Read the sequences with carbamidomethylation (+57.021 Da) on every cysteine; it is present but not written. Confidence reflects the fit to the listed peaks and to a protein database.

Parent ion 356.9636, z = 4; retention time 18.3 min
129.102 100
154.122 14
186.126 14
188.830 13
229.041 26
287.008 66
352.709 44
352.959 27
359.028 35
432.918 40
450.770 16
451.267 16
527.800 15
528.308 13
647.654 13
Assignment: KGGKGPVRNVVKGE, fairly high, 90%
Mods: none | Chemical formula: C61H109N21O18 | Backbone bonds with an ion: 4 of 13 | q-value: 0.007 | Residues whose order the peaks leave open: G3-K4, G5-P6, V7-E14
Fragment matches:
- y8^2, 450.770
- y10^2, 527.800
- y13^3, 432.918
- b2, 186.126
- parent-NH3^4, 352.709
- parent-NH3^4+i, 352.959
- y8^2+i, 451.267

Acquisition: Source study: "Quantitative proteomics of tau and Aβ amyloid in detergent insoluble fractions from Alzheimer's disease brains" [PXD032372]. Sample source (organism): Homo sapiens. Digestion was done with Lys-N. Fragmentation by HCD; spectra measured on Orbitrap Eclipse.